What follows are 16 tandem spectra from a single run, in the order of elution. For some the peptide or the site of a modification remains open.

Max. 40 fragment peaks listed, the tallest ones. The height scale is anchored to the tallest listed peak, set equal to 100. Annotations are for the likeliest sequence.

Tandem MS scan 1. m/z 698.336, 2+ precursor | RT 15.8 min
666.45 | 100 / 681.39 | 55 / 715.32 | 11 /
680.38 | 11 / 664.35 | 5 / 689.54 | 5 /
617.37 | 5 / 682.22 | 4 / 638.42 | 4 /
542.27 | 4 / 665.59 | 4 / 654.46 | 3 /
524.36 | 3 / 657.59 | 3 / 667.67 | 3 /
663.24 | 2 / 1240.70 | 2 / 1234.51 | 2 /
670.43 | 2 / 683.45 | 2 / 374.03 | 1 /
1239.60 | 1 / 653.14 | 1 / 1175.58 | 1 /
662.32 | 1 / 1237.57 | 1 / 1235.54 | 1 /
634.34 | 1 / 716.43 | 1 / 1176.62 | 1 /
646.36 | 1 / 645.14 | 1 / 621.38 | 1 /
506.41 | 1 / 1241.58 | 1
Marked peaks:
b3-H2O	663.24
b3-NH3	664.35
b3	681.39
b3 isotope	682.22
parent-H2O 2+	689.54
y8	715.32
y8 isotope	716.43
First choice: [TMTpro]-NM[Oxidation]DQGGGGSPR
Confidence: toss-up, 60%
Close rivals: nothing close

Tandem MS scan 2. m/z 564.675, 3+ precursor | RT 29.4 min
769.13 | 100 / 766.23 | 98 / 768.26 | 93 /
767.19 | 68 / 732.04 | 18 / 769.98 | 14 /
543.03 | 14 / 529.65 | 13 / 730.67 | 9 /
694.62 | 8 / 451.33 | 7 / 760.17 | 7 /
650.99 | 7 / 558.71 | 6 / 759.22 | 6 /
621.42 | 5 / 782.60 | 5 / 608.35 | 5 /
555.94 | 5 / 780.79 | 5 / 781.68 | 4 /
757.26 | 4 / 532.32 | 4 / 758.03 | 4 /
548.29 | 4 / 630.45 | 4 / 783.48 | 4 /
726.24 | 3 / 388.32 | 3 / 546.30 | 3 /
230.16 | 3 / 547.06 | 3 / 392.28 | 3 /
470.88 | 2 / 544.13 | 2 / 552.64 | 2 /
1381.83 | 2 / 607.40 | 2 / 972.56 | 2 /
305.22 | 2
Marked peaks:
b1	392.28
y3 2+	470.88
y5 2+	543.03
y6 2+	607.40
b3	608.35
b7 2+	621.42
y7 2+	650.99
First choice: [TMTpro]-SSEGSGK[TMTpro]K[TMTpro]
Confidence: very likely, 90%
Close rivals: nothing close
Modified residues: a TMTpro tag on the N-terminus, a TMTpro tag on K7 and a TMTpro tag on K8
Molecular formula: C54[13C]21H129N13[15N]6O23
Monoisotopic mass: 1691.0035 Da
Bond coverage: 5 of 7
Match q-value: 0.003
Protein: 1-phosphatidylinositol 4,5-bisphosphate phosphodiesterase beta-1 (Plcb1, P10687)

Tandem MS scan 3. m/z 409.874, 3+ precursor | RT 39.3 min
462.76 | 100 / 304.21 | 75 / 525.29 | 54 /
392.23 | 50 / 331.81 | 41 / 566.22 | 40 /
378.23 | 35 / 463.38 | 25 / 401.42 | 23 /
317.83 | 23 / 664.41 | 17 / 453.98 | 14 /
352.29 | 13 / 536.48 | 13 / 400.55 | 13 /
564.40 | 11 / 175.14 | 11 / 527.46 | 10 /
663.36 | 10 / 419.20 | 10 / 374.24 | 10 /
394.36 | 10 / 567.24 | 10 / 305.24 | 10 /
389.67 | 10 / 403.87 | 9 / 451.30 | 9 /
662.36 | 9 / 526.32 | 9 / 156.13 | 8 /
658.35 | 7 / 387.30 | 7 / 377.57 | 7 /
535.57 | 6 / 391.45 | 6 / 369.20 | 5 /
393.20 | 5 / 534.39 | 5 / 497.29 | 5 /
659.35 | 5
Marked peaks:
y1	175.14
y2	304.21
b3 2+	331.81
y5 2+	352.29
parent-H2O 3+	403.87
y3	419.20
b5-H2O 2+	453.98
b5 2+	462.76
a2	497.29
b2	525.29
b2 isotope	526.32
b6 2+	527.46
y4	566.22
y4 isotope	567.24
b3	662.36
First choice: [TMTpro]-GYHFDER
Confidence: near certain, 98%
Close rivals: nothing close
Modified residues: a TMTpro tag on the N-terminus
Molecular formula: C49[13C]7H79N13[15N]2O16
Monoisotopic mass: 1226.6005 Da
Bond coverage: 5 of 6
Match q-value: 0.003

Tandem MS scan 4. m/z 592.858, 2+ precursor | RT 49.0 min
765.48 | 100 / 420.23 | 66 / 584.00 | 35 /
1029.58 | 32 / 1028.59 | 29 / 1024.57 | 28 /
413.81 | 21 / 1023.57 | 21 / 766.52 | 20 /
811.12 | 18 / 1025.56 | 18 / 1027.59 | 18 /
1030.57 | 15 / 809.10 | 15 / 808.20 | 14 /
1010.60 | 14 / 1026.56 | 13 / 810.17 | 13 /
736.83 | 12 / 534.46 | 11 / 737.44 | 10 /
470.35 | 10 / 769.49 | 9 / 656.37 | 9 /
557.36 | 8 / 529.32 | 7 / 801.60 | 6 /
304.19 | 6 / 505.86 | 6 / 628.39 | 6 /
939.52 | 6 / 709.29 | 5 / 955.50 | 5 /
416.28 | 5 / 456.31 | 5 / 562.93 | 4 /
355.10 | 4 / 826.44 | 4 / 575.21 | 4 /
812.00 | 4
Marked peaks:
b5 2+	413.81
y4	416.28
b1	420.23
b6 2+	470.35
b7 2+	505.86
b2	557.36
parent-H2O 2+	584.00
b3	656.37
y7	765.48
y7 isotope	766.52
b4	769.49
b5	826.44
b6	939.52
b7	1010.60
First choice: [TMTpro]-DHVLGLAR
Confidence: near certain, 99%
Close rivals: nothing close
Modified residues: a TMTpro tag on the N-terminus
Molecular formula: C46[13C]7H90N14[15N]2O14
Monoisotopic mass: 1183.6998 Da
Bond coverage: 7 of 7
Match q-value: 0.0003
Protein: Complement C3 (C3, P01026)

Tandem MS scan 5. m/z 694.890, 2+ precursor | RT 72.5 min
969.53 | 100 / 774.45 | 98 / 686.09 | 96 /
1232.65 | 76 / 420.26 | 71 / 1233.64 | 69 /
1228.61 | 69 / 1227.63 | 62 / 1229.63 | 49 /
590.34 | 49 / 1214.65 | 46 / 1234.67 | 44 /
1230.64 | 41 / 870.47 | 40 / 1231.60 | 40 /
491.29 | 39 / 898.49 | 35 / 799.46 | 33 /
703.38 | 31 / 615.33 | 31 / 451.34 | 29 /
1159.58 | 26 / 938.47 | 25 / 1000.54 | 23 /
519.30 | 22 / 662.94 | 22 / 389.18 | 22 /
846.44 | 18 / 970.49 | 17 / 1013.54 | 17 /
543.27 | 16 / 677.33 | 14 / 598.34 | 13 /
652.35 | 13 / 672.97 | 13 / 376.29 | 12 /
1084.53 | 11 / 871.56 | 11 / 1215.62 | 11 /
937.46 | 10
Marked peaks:
y3	389.18
b1	420.26
a2	491.29
b2	519.30
b3	590.34
y5-NH3	598.34
y5	615.33
parent-H2O 2+	686.09
b4	703.38
b5	774.45
y7	799.46
y8	870.47
b6	871.56
y9	969.53
y9 isotope	970.49
b7	1000.54
b9	1214.65
b9 isotope	1215.62
First choice: [TMTpro]-DVALAPEVDR
Confidence: near certain, 99%
Close rivals: nothing close
Modified residues: a TMTpro tag on the N-terminus
Molecular formula: C54[13C]7H102N14[15N]2O20
Monoisotopic mass: 1387.7632 Da
Bond coverage: 8 of 9
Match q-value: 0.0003
Protein: Spectrin repeat containing nuclear envelope protein 1 (Syne1, A0ABK0LEP2)

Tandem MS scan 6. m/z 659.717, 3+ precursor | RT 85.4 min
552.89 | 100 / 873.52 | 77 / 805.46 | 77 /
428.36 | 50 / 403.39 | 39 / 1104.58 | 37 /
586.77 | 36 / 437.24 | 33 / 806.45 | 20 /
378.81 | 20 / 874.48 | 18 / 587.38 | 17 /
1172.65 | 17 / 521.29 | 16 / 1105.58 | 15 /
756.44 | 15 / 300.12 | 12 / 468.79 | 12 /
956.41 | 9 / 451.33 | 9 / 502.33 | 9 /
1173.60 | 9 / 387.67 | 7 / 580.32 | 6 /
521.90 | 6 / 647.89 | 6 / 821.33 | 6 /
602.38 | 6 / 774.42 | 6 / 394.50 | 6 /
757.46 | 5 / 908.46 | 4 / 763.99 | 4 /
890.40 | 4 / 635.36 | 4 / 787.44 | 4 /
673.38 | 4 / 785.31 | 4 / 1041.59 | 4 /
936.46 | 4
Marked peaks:
y4 2+	403.39
b6-H2O 2+	428.36
b6 2+	437.24
y1	451.33
y5 2+	468.79
b8 2+	521.29
y7 2+	552.89
y2	580.32
b9 2+	586.77
b3	602.38
b10 2+	635.36
b4	673.38
b5-H2O	756.44
b5-H2O isotope	757.46
b12 2+	763.99
b5	774.42
y4-H2O	787.44
y4	805.46
y4 isotope	806.45
b6	873.52
b6 isotope	874.48
y5	936.46
b8	1041.59
y7	1104.58
y7 isotope	1105.58
b9	1172.65
b9 isotope	1173.60
First choice: [TMTpro]-TPVATVPAMPQEK[TMTpro]
Confidence: near certain, 99%
Close rivals: nothing close
Modified residues: a TMTpro tag on the N-terminus and a TMTpro tag on K13
Molecular formula: C76[13C]14H151N17[15N]4O25S
Monoisotopic mass: 1976.1262 Da
Bond coverage: 9 of 12
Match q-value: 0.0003

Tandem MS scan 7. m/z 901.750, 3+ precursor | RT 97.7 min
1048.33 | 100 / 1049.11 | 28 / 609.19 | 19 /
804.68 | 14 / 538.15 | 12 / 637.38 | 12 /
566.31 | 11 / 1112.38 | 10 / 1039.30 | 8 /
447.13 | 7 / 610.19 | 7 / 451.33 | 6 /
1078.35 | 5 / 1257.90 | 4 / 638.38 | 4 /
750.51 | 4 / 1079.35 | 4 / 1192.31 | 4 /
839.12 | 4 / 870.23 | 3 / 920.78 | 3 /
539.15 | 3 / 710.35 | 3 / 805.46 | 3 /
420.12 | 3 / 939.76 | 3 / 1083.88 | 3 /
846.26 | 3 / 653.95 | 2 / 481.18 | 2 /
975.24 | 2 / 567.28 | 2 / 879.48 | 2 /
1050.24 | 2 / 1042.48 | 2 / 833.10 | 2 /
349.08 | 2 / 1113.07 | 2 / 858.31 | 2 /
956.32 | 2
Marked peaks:
y1	451.33
b3	481.18
b4	538.15
b4 isotope	539.15
y2	566.31
y2 isotope	567.28
b5	609.19
b5 isotope	610.19
y3	637.38
y3 isotope	638.38
y4	750.51
y12 2+	804.68
b8-H2O	846.26
y13 2+	870.23
y5	879.48
y17 2+	1048.33
b10-H2O	1078.35
b10-H2O isotope	1079.35
y19 2+	1112.38
y20 2+	1192.31
First choice: [Acetyl]-MM[Oxidation]C[Carbamidomethyl]GAPSATMPATTETQEIADK[TMTpro]
Confidence: toss-up, 50%
Close rivals: [Acetyl]-M[Oxidation]MC[Carbamidomethyl]GAPSATMPATTETQEIADK[TMTpro] (toss-up, 45%)
Too few site-determining ions to place the modification firmly.
Protein: Cystatin-B (Cstb, P01041)

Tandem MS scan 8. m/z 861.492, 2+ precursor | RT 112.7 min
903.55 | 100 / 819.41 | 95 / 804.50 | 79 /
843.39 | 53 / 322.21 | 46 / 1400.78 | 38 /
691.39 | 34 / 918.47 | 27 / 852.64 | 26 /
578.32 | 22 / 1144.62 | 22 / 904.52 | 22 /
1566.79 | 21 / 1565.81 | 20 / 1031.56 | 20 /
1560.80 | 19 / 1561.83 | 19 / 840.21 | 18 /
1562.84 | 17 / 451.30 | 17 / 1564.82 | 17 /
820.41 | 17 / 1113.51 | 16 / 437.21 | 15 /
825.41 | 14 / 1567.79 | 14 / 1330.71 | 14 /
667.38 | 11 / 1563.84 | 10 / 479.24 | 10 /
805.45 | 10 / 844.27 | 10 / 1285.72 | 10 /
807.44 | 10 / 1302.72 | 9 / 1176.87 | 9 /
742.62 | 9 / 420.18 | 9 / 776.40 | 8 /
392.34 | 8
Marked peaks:
y2	322.21
b1	392.34
y3-NH3	420.18
y3	437.21
a2	451.30
b2	479.24
b3	578.32
b4	691.39
b5	804.50
b5 isotope	805.45
y7	819.41
y7 isotope	820.41
parent-H2O 2+	852.64
b6	903.55
b6 isotope	904.52
y8	918.47
y9	1031.56
y10	1144.62
b10	1285.72
y12	1330.71
b11	1400.78
First choice: [TMTpro]-SSVLLVPLGDDFR
Confidence: near certain, 99%
Close rivals: nothing close
Modified residues: a TMTpro tag on the N-terminus
Molecular formula: C72[13C]7H129N17[15N]2O23
Monoisotopic mass: 1720.9684 Da
Bond coverage: 8 of 12
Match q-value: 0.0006
Protein: Alpha-mannosidase (Man2a2, A0A0G2JWG1)

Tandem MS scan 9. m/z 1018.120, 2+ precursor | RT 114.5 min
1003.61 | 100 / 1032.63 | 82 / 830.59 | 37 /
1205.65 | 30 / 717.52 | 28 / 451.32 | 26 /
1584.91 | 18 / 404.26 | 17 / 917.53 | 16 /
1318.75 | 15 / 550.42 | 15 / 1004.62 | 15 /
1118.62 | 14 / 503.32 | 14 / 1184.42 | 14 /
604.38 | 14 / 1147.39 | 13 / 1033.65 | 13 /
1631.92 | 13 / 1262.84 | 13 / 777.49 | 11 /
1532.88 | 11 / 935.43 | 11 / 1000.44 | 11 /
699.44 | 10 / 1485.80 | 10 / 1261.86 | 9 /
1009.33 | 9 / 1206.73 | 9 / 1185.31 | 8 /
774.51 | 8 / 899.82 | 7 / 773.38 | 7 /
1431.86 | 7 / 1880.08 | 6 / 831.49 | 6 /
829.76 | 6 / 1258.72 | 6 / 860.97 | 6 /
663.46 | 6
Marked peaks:
b1	404.26
y1	451.32
b2	503.32
y2	550.42
b3	604.38
y3	663.46
b4-H2O	699.44
b4	717.52
y4	777.49
b5	830.59
b5 isotope	831.49
b6	917.53
y6	1003.61
y6 isotope	1004.62
parent-H2O 2+	1009.33
b7	1032.63
b7 isotope	1033.65
y7	1118.62
y8	1205.65
y8 isotope	1206.73
b9	1258.72
y9	1318.75
y10	1431.86
b11	1485.80
y11	1532.88
b12	1584.91
y12	1631.92
First choice: [TMTpro]-VVTLLSDPENIVK[TMTpro]
Confidence: near certain, 99%
Close rivals: nothing close
Modified residues: a TMTpro tag on the N-terminus and a TMTpro tag on K13
Molecular formula: C80[13C]14H161N17[15N]4O27
Monoisotopic mass: 2034.2222 Da
Bond coverage: 11 of 12
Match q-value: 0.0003
Protein: Phosphoinositide 3-kinase regulatory subunit 4 (Pik3r4, P0C0R5)

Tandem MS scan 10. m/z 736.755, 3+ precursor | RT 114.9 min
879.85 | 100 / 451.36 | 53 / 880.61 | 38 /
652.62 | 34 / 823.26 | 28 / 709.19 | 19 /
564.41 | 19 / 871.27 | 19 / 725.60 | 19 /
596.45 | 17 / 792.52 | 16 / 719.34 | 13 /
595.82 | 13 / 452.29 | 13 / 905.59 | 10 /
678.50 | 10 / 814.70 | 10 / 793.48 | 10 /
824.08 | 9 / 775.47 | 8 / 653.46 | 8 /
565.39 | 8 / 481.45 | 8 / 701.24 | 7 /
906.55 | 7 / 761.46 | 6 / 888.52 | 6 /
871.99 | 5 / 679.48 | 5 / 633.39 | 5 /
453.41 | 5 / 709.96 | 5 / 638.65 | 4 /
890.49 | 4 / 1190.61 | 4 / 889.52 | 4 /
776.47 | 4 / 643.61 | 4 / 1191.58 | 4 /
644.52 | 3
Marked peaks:
y1	451.36
y1 isotope	452.29
y2	564.41
y2 isotope	565.39
b8 2+	595.82
b3	633.39
b9 2+	652.62
y3	678.50
y3 isotope	679.48
b10 2+	709.19
b4	761.46
y4-NH3	775.47
y4-NH3 isotope	776.47
y4	792.52
y4 isotope	793.48
b12 2+	823.26
b13 2+	879.85
y5-NH3	888.52
y5-NH3 isotope	889.52
b5	890.49
y5	905.59
y5 isotope	906.55
b8	1190.61
b8 isotope	1191.58
First choice: [TMTpro]-NTLQEANDILNNLK[TMTpro]
Confidence: near certain, 99%
Close rivals: nothing close
Modified residues: a TMTpro tag on the N-terminus and a TMTpro tag on K14
Molecular formula: C83[13C]14H164N22[15N]4O31
Monoisotopic mass: 2207.2407 Da
Bond coverage: 9 of 13
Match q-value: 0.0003

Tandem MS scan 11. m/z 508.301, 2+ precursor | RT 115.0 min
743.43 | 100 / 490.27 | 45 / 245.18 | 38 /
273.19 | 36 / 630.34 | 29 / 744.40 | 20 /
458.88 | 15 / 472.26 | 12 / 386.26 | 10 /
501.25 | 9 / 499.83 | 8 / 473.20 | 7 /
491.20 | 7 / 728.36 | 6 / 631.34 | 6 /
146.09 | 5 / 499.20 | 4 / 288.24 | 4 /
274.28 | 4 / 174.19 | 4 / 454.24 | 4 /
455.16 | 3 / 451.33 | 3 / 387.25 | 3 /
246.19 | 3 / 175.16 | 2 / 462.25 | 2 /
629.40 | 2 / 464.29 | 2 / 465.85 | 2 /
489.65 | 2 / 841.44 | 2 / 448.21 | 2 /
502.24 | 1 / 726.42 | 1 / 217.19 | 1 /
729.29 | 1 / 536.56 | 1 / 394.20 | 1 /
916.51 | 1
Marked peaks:
a1	146.09
b1	174.19
b4	501.25
b4 isotope	502.24
b5	629.40
First choice: [Acetyl]-MTLLQLVR
Confidence: very likely, 90%
Close rivals: nothing close
Modified residues: acetylation on the N-terminus
Molecular formula: C45H82N12O12S
Monoisotopic mass: 1014.5896 Da
Bond coverage: 3 of 7
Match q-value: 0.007
Protein: NADH dehydrogenase [ubiquinone] 1 beta subcomplex subunit 1 (Ndufb1, P0DN35)

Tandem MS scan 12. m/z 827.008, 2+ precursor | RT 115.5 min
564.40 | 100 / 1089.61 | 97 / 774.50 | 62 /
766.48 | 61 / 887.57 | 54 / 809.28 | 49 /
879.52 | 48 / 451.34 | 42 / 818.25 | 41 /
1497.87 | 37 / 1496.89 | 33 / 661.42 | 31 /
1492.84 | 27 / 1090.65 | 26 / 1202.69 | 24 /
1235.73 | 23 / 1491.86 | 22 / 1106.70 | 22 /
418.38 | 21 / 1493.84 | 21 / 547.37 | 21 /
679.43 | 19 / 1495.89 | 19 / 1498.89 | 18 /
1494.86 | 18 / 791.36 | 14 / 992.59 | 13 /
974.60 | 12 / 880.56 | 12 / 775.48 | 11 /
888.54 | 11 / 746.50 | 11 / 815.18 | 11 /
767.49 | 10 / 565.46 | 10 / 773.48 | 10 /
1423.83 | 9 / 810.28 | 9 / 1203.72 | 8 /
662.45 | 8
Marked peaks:
b1	418.38
y1	451.34
b2	547.37
y2	564.40
y2 isotope	565.46
b3	661.42
y3	679.43
a4	746.50
y4	766.48
y4 isotope	767.49
b4	774.50
b4 isotope	775.48
parent-H2O 2+	818.25
y5	879.52
y5 isotope	880.56
b5	887.57
b5 isotope	888.54
b6	974.60
y6	992.59
b7	1089.61
b7 isotope	1090.65
y7	1106.70
b8	1202.69
b8 isotope	1203.72
y8	1235.73
First choice: [TMTpro]-LENIISDLK[TMTpro]
Confidence: near certain, 99%
Close rivals: nothing close
Modified residues: a TMTpro tag on the N-terminus and a TMTpro tag on K9
Molecular formula: C62[13C]14H131N13[15N]4O22
Monoisotopic mass: 1652.0006 Da
Bond coverage: 8 of 8
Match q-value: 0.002

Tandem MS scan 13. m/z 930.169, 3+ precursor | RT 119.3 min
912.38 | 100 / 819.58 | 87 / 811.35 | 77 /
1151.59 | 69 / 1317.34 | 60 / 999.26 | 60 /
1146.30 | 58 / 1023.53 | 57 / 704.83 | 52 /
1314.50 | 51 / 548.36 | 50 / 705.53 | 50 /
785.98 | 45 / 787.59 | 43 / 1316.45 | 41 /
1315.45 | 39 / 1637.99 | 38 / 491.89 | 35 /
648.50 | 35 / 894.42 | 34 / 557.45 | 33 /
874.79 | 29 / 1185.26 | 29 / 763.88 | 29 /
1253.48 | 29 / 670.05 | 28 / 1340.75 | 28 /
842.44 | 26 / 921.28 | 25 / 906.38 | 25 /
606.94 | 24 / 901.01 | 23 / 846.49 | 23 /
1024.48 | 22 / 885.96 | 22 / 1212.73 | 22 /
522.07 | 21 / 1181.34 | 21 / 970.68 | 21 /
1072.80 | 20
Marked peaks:
y5 2+	491.89
b4	811.35
y12 2+	819.58
b13 2+	846.49
b5-H2O	906.38
b6	1023.53
b6 isotope	1024.48
b7	1151.59
y18 2+	1185.26
y9	1340.75
y12	1637.99
First choice: [TMTpro]-DMMELVQPSISGVDLDK[TMTpro]FR
Confidence: very likely, 90%
Close rivals: nothing close
Modified residues: a TMTpro tag on the N-terminus and a TMTpro tag on K17
Molecular formula: C110[13C]14H204N26[15N]4O37S2
Monoisotopic mass: 2787.4796 Da
Bond coverage: 7 of 18
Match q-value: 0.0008
Protein: Secretagogin (Scgn, Q6R556)

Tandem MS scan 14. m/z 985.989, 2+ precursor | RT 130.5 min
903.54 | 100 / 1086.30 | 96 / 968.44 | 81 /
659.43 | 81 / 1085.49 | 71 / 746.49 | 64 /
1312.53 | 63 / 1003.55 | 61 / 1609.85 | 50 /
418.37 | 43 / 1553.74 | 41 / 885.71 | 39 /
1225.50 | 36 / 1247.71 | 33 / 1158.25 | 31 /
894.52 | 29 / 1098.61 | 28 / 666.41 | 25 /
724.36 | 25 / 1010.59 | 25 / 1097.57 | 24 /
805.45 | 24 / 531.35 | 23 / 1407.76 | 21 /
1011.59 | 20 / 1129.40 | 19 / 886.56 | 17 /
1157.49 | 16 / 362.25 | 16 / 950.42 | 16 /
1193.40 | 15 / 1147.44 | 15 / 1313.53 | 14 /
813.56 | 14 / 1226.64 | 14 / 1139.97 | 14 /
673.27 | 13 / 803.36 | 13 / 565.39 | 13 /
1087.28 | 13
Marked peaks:
y3	362.25
b1	418.37
b2	531.35
b3	659.43
y6	724.36
b4	746.49
y8-H2O	950.42
y8	968.44
b6	1003.55
y10	1225.50
y10 isotope	1226.64
b8	1247.71
y11	1312.53
y11 isotope	1313.53
b9	1407.76
y13	1553.74
b11	1609.85
First choice: [TMTpro]-LLQSPC[Carbamidomethyl]PFC[Carbamidomethyl]DSPVF
Confidence: near certain, 99%
Close rivals: nothing close
Modified residues: a TMTpro tag on the N-terminus, carbamidomethylation on C6 and carbamidomethylation on C9
Molecular formula: C83[13C]7H136N18[15N]2O25S2
Monoisotopic mass: 1969.9602 Da
Bond coverage: 8 of 13
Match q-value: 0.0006
Protein: General transcription factor IIIC subunit 4 (Gtf3c4, A0A8I6AGY8)

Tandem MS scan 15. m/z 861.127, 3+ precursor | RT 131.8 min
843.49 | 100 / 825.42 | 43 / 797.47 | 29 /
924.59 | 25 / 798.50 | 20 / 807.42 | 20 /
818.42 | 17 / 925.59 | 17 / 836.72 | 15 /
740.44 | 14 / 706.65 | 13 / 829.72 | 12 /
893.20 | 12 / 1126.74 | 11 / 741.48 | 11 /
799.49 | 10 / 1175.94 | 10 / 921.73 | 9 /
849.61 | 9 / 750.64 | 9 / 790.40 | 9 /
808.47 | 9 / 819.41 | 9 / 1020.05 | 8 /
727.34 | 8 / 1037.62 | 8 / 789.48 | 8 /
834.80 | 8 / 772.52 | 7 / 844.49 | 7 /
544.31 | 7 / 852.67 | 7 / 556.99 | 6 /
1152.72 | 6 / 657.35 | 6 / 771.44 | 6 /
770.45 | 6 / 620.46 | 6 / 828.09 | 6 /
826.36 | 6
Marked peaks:
b4-H2O	657.35
y7	740.44
b11 2+	750.64
y8	797.47
b13 2+	836.72
b14 2+	893.20
b15 2+	921.73
b7	1037.62
b20 2+	1175.94
First choice: [TMTpro]-LGAESQFSDFLDGLGPAQIVGR
Confidence: toss-up, 60%
Close rivals: nothing close

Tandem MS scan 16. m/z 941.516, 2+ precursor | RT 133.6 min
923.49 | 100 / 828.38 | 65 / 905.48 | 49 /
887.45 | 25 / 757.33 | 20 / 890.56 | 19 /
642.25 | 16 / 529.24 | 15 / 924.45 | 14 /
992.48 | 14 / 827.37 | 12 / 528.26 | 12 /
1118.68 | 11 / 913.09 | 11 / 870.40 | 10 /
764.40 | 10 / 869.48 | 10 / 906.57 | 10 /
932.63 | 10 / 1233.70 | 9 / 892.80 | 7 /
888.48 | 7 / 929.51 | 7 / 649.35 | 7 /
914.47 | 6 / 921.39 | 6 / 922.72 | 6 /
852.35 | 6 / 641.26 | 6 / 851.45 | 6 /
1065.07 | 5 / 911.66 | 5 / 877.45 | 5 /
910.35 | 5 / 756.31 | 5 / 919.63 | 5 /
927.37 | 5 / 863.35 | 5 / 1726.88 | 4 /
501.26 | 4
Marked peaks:
b3	649.35
b4	764.40
b5	877.45
y7	890.56
parent-H2O 2+	932.63
b6	992.48
y9	1118.68
y10	1233.70
First choice: [TMTpro]-TQDDIDTILQLFR
Confidence: very likely, 90%
Close rivals: nothing close
Modified residues: a TMTpro tag on the N-terminus
Molecular formula: C77[13C]7H137N19[15N]2O27
Monoisotopic mass: 1881.0168 Da
Bond coverage: 4 of 12
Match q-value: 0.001
Protein: KN motif and ankyrin repeat domain-containing protein 2 (Kank2, D3ZD05)

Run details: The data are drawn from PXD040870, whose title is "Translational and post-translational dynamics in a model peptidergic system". organism=Rattus norvegicus. Proteolytic enzyme: trypsin. These are CID spectra acquired on Orbitrap Fusion Lumos. Fragment masses are of low resolution, good to about 0.5 m/z.